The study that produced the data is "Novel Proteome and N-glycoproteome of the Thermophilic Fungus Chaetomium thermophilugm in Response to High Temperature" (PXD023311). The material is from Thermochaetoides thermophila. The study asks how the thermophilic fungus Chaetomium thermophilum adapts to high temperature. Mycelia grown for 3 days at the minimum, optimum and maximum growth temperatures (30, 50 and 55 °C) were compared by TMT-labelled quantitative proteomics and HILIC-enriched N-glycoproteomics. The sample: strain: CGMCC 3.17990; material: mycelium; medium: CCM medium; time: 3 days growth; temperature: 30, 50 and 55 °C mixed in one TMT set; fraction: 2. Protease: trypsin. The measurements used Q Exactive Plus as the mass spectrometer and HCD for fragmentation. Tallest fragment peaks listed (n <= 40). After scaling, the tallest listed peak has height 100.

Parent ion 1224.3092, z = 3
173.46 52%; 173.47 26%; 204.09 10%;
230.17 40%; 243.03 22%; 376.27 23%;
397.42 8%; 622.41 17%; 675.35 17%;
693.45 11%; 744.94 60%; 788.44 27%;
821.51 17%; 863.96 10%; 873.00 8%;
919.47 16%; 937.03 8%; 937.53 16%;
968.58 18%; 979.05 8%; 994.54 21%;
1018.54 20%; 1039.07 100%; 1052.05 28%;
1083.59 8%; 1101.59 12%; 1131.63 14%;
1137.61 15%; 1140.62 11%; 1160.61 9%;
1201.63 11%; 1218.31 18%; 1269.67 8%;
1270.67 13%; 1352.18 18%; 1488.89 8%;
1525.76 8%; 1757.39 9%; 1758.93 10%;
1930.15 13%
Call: [TMT6plex]-GTESALMVIK[TMT6plex]PTGEDDVAEWDFGAAFVK[TMT6plex]
Confidence in the match: 0.99
Formula: C158[13C]12H263N34[15N]3O50S; Monoisotopic mass: 3669.9209 Da; Matched intensity: 57%; Bonds covered: 17 of 27; From protein: Putative oxysterol binding protein (CTHT_0051110, G0SDA8); Species: Chaetomium thermophilum
Interpreted peaks: y1 (376.27), y3 (622.41), y4 (693.45), y6 (821.51), y7 (968.58), y8 (1083.59), y9 (1269.67), b5 (675.35), b6 (788.44), b7 (919.47), b8 (1018.54), b9 (1131.63), b10 (1488.89), b10^2+ (744.94), b14^2+ (937.03), b15^2+ (994.54), b16^2+ (1052.05), b17^2+ (1101.59), b19^2+ (1201.63), b21^2+ (1352.18), precursor-H2O^3+ (1218.31), intact tag (230.17), b14^2+ iso1 (937.53)